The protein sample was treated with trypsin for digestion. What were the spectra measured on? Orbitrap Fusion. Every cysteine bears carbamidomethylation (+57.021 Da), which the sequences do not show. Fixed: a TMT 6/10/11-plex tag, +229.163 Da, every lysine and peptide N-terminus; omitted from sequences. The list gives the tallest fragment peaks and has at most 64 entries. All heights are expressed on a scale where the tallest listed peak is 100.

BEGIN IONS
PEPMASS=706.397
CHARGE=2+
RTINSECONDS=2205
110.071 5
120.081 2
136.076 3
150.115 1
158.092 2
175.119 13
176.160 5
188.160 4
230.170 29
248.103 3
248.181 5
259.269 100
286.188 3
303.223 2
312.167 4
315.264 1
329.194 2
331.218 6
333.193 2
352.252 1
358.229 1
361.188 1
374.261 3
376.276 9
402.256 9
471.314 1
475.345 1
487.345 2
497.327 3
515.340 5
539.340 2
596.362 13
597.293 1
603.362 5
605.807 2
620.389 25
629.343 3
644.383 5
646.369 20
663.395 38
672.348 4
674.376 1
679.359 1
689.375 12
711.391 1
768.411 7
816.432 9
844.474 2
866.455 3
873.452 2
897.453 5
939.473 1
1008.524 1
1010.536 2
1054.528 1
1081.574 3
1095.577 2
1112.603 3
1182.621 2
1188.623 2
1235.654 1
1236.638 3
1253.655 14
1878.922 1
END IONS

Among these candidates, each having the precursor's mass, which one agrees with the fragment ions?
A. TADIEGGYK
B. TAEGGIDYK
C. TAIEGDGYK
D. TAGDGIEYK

Best fit: C

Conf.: 99%
Fragment assignments: imm(Y) at 136.076; whole tag at 230.170; a1 at 303.223; b1 at 331.218; a2 at 374.261; y1 at 376.276; b2 at 402.256; a3 at 487.345; b3-H2O at 497.327; b3 at 515.340; y2 at 539.340; y3 at 596.362; b4 at 644.383; y4 at 711.391; y5 at 768.411; b6 at 816.432; b7 at 873.452; y6 at 897.453; y7 at 1010.536; y8 at 1081.574